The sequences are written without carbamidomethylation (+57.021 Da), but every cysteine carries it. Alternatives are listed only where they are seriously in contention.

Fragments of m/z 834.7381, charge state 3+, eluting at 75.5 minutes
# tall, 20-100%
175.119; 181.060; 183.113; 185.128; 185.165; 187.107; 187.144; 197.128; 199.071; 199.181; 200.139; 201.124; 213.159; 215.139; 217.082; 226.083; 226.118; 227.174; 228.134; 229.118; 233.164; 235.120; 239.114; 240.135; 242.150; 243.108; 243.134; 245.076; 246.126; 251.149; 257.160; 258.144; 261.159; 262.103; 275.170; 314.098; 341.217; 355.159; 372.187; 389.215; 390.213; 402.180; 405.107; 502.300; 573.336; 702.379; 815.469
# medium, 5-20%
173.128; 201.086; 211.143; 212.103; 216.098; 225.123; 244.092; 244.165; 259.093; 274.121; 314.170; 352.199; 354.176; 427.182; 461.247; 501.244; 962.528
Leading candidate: DECIQVIHTWEEFIEALNQK - 0.90
Modifications: only the fixed ones | Chemical formula: C111H168N28O36S | Error: +1.1 ppm | Share of listed intensity explained: 34% | Bonds covered: 9 of 19 | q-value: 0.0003 | Measured neutral mass: 2501.192 Da
Labelled peaks: 217.082 [a2], 245.076 [b2], 257.160 [y2-H2O], 258.144 [y2-NH3], 275.170 [y2], 314.170 [int IEA], 341.217 [int IQV], 352.199 [int IHT], 372.187 [y3-NH3], 389.215 [y3], 402.180 [int CIQ], 405.107 [b3], 502.300 [y4], 573.336 [y5], 702.379 [y6], 815.469 [y7], 962.528 [y8]

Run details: Digestion enzyme: trypsin. Fragmentation was carried out by HCD.